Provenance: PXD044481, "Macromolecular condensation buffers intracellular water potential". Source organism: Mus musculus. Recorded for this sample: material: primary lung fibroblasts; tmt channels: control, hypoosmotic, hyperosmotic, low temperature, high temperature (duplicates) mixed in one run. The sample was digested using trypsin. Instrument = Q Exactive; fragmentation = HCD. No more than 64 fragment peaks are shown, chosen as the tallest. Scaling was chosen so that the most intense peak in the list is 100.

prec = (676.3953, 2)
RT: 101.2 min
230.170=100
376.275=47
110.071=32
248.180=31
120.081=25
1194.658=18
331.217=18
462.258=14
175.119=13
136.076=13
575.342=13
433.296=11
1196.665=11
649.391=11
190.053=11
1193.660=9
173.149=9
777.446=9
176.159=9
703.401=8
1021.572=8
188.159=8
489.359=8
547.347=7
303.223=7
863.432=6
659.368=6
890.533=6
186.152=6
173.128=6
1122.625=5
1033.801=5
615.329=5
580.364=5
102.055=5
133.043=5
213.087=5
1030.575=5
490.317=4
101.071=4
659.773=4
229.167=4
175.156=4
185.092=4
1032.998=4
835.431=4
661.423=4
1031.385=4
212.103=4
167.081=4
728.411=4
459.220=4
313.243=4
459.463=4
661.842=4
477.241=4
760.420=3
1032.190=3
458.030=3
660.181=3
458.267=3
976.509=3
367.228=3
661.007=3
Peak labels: 376.275 is y(1); 489.359 is y(2); 649.391 is y(3); 777.446 is y(4); 890.533 is y(5); 1021.572 is y(6); 331.217 is b(1); 462.258 is b(2); 575.342 is b(3); 703.401 is b(4); 863.432 is b(5); 976.509 is b(6); 760.420 is y(4)-NH3; 303.223 is a(1); 547.347 is a(3); 835.431 is a(5); 101.071 is imm Q; 133.043 is imm C(cam); 230.170 is intact tag
Plausible peptides:
* [TMT6plex]-TMLQC[Carbamidomethyl]LK[TMT6plex] (near certain)
Mods: a TMT 6/10/11-plex tag on the N-terminus, carbamidomethylation on C5 and a TMT 6/10/11-plex tag on K7; Molecular formula: C53[13C]8H108N12[15N]2O15S2; Monoisotopic mass: 1350.7769 Da; Backbone bonds with an ion: 6 of 6; Protein: Golgi apparatus protein 1 (Glg1, Q61543); Residues: 895-901; Neutral mass: 1350.776 Da; Order not shown by the fragments: none